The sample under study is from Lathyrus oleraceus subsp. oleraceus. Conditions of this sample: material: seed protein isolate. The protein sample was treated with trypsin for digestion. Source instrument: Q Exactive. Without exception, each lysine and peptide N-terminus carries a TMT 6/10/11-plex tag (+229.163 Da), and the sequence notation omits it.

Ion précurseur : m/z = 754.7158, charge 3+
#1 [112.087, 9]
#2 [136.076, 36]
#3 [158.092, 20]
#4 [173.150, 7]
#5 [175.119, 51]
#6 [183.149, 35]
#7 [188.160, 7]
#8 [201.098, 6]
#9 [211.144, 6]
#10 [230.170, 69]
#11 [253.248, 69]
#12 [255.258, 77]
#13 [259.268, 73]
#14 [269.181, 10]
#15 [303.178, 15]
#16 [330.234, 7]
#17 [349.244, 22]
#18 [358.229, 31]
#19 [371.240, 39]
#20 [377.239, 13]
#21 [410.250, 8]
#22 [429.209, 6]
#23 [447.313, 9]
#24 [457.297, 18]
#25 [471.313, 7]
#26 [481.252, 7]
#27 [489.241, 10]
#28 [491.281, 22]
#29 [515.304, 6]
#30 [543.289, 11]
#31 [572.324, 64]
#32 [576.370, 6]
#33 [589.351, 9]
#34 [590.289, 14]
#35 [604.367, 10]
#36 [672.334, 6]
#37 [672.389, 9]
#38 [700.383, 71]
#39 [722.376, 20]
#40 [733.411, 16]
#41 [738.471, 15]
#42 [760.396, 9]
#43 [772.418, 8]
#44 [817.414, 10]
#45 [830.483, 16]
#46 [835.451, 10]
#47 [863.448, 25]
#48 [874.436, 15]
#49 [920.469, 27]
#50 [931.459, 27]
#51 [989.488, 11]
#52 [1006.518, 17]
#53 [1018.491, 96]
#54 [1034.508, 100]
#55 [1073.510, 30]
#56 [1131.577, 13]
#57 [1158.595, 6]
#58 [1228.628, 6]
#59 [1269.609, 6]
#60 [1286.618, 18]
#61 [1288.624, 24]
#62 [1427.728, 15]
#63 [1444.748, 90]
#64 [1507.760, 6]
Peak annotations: y1 at 175.119, y3 at 303.178, y5 at 489.241, y6 at 590.289, y8 at 760.396, y9 at 817.414, y10 at 874.436, y11 at 931.459, y12 at 1018.491, y14 at 1228.628, b1 at 358.229, b2 at 457.297, b3 at 572.324, b4 at 700.383, b5 at 863.448, b6 at 920.469, b7 at 1034.508, y1-NH3 at 158.092, y10-NH3++ at 429.209, a1 at 330.234, a4 at 672.389, a5 at 835.451, a7 at 1006.518, parent++ at 1131.577, internal PI-CO at 183.149, internal PI at 211.144, imm. R-NH3 at 112.087, imm. Y at 136.076, tag ion at 230.170
Peptide candidates:
- QVDQYGNPISGGGGLTGEAGR (prob. 0.99)
Error: +0.7 ppm
Bond coverage: 16 of 20
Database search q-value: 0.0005
Precursor neutral mass: 2261.126 Da
Termini: one end was not made by the enzyme
Residues the ladder does not order: P8-I9, G14-L15, G17-E18, A19-G20